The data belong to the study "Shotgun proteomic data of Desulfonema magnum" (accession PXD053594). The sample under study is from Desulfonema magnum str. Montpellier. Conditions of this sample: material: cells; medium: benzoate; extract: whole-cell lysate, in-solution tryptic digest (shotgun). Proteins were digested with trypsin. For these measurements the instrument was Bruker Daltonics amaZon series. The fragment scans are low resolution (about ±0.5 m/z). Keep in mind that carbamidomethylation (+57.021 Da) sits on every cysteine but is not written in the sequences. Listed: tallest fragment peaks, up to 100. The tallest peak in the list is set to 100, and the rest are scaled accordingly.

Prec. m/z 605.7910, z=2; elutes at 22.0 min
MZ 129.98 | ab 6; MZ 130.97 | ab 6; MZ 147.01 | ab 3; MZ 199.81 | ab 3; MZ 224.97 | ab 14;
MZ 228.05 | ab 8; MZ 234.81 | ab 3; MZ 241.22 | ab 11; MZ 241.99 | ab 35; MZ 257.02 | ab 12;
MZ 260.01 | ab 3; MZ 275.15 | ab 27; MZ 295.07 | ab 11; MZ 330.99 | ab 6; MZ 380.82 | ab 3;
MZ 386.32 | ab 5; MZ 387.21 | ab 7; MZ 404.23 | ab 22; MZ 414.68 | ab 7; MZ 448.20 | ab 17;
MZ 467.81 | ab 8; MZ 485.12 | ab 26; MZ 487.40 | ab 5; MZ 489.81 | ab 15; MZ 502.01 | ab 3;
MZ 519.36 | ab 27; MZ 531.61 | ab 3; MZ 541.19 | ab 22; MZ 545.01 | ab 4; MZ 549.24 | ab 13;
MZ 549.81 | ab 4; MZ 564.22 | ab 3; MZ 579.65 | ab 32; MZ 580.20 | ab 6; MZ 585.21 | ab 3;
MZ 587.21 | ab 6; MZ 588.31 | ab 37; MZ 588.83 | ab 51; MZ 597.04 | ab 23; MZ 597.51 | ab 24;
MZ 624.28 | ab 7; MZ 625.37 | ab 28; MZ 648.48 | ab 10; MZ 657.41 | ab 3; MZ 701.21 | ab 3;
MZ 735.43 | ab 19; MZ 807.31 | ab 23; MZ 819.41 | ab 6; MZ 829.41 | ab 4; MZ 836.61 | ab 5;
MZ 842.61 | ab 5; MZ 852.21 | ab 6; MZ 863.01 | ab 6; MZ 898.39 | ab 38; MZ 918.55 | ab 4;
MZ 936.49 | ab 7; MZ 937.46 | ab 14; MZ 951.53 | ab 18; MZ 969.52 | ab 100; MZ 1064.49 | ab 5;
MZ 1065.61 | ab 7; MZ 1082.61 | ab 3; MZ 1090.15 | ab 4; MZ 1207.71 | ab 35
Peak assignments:
* 969.52 = y8
* 898.39 = y7
* 241.99 = b2
* 519.36 = y4
* 275.15 = y2
* 485.12 = y8++
* 807.31 = b7
* 597.04 = precursor-H2O++
* 404.23 = y3
* 735.43 = y6
* 951.53 = y8-H2O
* 448.20 = a4
* 224.97 = b2-NH3
* 549.24 = y9++
* 257.02 = y2-H2O
* 295.07 = b3-H2O
* 648.48 = y5
* 387.21 = y3-NH3
* 936.49 = b8
* 129.98 = y1-NH3
* 1064.49 = b9
* 386.32 = y3-H2O
* 918.55 = b8-H2O
* 147.01 = y1
Best candidate: LQAYSEDEKK [0.99]
Modified residues: none; Formula: C52H83N13O20; Theoretical neutral mass: 1209.5877 Da; Mass error: -16.7 ppm; Intensity explained: 53%; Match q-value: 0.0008; Taxon: Desulfonema magnum; Neutral mass: 1209.567 Da